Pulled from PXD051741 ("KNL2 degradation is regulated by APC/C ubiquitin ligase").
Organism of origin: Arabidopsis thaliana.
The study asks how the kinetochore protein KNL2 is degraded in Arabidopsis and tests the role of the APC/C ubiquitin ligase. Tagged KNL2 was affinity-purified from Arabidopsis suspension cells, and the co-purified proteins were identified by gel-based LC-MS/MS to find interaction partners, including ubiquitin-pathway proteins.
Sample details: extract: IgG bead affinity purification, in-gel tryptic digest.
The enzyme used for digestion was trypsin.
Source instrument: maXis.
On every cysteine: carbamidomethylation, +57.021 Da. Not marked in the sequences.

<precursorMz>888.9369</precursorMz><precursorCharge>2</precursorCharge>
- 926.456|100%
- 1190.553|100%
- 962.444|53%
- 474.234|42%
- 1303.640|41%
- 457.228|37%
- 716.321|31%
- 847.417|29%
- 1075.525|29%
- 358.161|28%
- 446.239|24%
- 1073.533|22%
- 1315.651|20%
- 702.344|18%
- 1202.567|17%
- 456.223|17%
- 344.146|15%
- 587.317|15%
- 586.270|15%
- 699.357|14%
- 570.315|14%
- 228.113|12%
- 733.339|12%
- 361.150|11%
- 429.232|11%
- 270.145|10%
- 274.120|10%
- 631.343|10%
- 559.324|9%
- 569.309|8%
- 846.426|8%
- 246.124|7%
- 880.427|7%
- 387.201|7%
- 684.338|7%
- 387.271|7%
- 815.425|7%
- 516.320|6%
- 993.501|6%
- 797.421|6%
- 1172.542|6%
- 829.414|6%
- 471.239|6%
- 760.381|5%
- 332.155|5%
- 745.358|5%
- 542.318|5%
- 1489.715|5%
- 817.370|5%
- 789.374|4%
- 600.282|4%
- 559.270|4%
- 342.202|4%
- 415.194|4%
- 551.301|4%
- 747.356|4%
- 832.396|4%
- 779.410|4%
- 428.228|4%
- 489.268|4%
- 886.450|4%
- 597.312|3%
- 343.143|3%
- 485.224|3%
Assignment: ISSWIDLDSEDEVLR
Match probability: 0.99
PTMs: none
Monoisotopic mass: 1775.8578 Da
Explained intensity: 61%
Cleavages seen: 11 of 14
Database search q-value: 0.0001
Order taken from the database: V13-R15
Fragment ions: 246.124 -> int. SW-CO, 270.145 -> b3-H2O, 274.120 -> int. SW, 342.202 -> int. IDL, 343.143 -> int. SSW-H2O, 344.146 -> int. DLD, 361.150 -> int. SSW, 387.201 -> int. SWI, 387.271 -> y3, 415.194 -> int. WID, 446.239 -> a4, 456.223 -> b4-H2O, 457.228 -> int. IDLD, 474.234 -> b4, 516.320 -> y4, 559.324 -> a5, 569.309 -> b5-H2O, 587.317 -> b5, 631.343 -> y5, 684.338 -> b6-H2O, 702.344 -> b6, 745.358 -> y12 2+, 760.381 -> y6, 797.421 -> b7-H2O, 815.425 -> b7, 829.414 -> y7-H2O, 832.396 -> y14 2+, 847.417 -> y7, 880.427 -> precursor-NH3 2+, 962.444 -> y8, 1075.525 -> y9, 1172.542 -> y10-H2O, 1190.553 -> y10, 1303.640 -> y11, 1489.715 -> y12